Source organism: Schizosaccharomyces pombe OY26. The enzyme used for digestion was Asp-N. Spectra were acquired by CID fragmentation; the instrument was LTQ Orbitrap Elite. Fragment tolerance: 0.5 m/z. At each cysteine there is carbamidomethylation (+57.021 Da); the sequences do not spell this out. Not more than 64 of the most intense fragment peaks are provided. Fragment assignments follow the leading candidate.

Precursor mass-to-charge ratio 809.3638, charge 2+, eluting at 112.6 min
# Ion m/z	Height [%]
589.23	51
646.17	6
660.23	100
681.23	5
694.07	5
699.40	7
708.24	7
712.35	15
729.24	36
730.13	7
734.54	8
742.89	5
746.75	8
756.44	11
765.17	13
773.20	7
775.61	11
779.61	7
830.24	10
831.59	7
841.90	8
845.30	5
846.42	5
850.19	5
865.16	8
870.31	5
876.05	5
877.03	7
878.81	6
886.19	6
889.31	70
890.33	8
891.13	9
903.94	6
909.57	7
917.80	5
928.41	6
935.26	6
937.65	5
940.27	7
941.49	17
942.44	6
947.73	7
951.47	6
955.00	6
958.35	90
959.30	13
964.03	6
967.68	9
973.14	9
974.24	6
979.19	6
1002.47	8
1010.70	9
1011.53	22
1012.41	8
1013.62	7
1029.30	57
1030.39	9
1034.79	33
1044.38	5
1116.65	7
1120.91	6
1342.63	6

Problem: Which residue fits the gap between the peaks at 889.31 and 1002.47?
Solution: A difference of 113.16 is observed; it matches leucine or isoleucine (L/I), residue mass 113.08.

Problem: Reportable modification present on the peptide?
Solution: No, none to report.

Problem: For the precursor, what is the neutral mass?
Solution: Take the m/z, subtract 1.00728, multiply what remains by 2, and you get 1616.713 Da.

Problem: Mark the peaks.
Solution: 589.23 y5, 660.23 y6, 889.31 y9, 1002.47 y10, 729.24 b6, 830.24 b7, 958.35 b9, 1029.30 b10, 1342.63 b13, 712.35 b6-NH3, 870.31 b8-NH3, 940.27 b9-H2O, 1011.53 b10-H2O, 730.13 b6+i, 890.33 y9+i, 959.30 b9+i, 1030.39 b10+i

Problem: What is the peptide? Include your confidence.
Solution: DAEWNITGAAPSEWA 99%

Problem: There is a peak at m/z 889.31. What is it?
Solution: What appears at m/z 889.31 is y9, namely the last 9 residues (TGAAPSEWA), charge 1+.

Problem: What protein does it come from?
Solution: Small ribosomal subunit protein uS2B (rps002, Q9P546), residues 273 to 287.

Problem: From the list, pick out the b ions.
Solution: b6, b7, b9, b10 and b13.